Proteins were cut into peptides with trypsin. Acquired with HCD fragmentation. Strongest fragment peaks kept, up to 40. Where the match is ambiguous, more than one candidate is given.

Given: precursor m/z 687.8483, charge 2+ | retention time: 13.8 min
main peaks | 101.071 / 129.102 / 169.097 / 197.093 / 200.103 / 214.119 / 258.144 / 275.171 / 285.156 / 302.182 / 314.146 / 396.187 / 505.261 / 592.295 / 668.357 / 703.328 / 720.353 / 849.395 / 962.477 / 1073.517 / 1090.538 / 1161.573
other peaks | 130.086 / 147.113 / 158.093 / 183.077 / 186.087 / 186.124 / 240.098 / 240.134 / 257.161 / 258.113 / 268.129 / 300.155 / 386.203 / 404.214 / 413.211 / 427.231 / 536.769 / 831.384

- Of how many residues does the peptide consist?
  12 residues.

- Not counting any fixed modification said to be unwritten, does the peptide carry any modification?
  No modifications to list.

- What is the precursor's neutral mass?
  The calculation (m/z − 1.00728) × 2 returns 1373.682 Da.

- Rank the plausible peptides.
  VNAQLEQSTEQK (almost certain)

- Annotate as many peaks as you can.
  [(147.113, "y_1+"), (275.171, "y_2+"), (404.214, "y_3+"), (505.261, "y_4+"), (592.295, "y_5+"), (720.353, "y_6+"), (849.395, "y_7+"), (962.477, "y_8+"), (1090.538, "y_9+"), (1161.573, "y_10+"), (214.119, "b_2+"), (285.156, "b_3+"), (413.211, "b_4+"), (129.102, "y_1-H2O+"), (130.086, "y_1-NH3+"), (258.144, "y_2-NH3+"), (386.203, "y_3-H2O+"), (703.328, "y_6-NH3+"), (831.384, "y_7-H2O+"), (1073.517, "y_9-NH3+"), (536.769, "y_9-H2O++"), (197.093, "b_2-NH3+"), (268.129, "b_3-NH3+"), (396.187, "b_4-NH3+"), (186.124, "a_2+"), (257.161, "a_3+"), (158.093, "int(NA-CO)"), (186.087, "int(NA)"), (200.103, "int(AQ)"), (314.146, "int(NAQ)"), (427.231, "int(NAQL)"), (101.071, "Q immonium")]

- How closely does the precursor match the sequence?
  The calculated m/z is 687.8466, so the error is +2.5 ppm.

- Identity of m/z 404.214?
  m/z 404.214: y_3+, the last 3 residues (EQK), charge 1+.

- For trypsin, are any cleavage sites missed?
  None present.

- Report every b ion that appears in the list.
  b2, b3 and b4.